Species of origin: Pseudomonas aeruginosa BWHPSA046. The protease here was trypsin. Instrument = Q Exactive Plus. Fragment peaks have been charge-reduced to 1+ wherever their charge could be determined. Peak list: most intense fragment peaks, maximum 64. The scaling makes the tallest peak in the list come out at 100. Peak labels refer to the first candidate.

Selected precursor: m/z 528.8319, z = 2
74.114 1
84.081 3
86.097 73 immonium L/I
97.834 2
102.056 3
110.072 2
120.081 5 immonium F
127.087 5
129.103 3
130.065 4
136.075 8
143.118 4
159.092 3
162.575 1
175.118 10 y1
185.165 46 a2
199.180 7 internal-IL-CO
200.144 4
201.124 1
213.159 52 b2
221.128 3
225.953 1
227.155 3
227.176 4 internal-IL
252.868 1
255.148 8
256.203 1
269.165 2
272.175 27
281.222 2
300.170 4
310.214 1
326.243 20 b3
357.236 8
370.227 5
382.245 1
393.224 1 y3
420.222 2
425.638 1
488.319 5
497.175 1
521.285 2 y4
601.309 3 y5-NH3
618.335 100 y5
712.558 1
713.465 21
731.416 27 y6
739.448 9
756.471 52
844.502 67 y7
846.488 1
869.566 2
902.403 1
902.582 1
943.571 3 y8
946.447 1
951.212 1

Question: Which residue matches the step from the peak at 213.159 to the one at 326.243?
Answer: It works out to 113.084, which fits leucine or isoleucine (L/I) (residue mass 113.084).

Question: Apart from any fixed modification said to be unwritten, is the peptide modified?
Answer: No, none.

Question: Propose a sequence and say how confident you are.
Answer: {"LVILPQAFR": 0.99}

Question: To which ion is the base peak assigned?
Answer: The ion observed at m/z 618.335 is y5. It represents the last 5 residues (PQAFR), charge 1+.

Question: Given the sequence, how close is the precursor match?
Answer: Using the theoretical m/z of 528.8319, one obtains an error of +0.1 ppm.

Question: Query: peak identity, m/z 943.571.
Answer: m/z 943.571 represents y8, namely the last 8 residues (VILPQAFR), charge 1+.